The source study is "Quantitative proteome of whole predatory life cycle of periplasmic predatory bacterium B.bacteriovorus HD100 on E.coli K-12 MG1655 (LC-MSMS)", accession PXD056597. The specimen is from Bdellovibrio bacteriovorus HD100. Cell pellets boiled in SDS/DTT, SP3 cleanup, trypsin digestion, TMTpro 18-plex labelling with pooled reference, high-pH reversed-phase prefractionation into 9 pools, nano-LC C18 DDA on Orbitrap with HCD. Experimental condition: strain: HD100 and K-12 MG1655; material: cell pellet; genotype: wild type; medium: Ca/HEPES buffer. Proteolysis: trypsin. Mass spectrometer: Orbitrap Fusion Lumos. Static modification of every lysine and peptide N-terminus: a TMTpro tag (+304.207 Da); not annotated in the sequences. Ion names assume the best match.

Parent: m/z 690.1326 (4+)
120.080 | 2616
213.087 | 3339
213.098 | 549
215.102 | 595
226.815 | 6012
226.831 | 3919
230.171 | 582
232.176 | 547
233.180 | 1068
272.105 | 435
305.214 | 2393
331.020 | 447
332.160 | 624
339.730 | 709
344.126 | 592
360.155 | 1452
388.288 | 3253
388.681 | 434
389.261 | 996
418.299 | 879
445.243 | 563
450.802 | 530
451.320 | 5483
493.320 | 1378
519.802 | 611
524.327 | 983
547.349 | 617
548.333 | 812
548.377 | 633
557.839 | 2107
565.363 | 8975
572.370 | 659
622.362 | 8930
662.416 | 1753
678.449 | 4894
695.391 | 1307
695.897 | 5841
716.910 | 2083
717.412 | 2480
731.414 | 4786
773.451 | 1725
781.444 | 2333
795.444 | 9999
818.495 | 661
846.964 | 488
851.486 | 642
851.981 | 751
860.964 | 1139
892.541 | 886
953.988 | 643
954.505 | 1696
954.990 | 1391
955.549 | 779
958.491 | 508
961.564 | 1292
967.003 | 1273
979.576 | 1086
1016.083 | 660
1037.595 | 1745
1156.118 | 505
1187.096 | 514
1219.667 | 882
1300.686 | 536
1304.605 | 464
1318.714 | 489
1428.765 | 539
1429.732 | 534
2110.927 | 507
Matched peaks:
120.080: Imm-F
213.087: int. PD
305.214: whole tag
339.730: y3++
344.126: int. MPD
360.155: int. PDF
451.320: y1+
493.320: b3++
547.349: y2-H2O+
548.333: y2-NH3+
557.839: b4++
565.363: y2+
622.362: b5++
678.449: y3+
695.897: b6++
731.414: b7++
795.444: b8++
860.964: b9++
958.491: b11-NH3++
967.003: b11++
1037.595: y6+
Possible sequences:
1. FTKEEFAQMPDFLNK (99%)
Elemental formula: C109[13C]21H200N22[15N]6O34S | Mass error: -0.6 ppm | Intensity explained: 57% | Bonds covered: 11 of 14 | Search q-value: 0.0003 | Residues the ladder does not order: F1-K3, P10-D11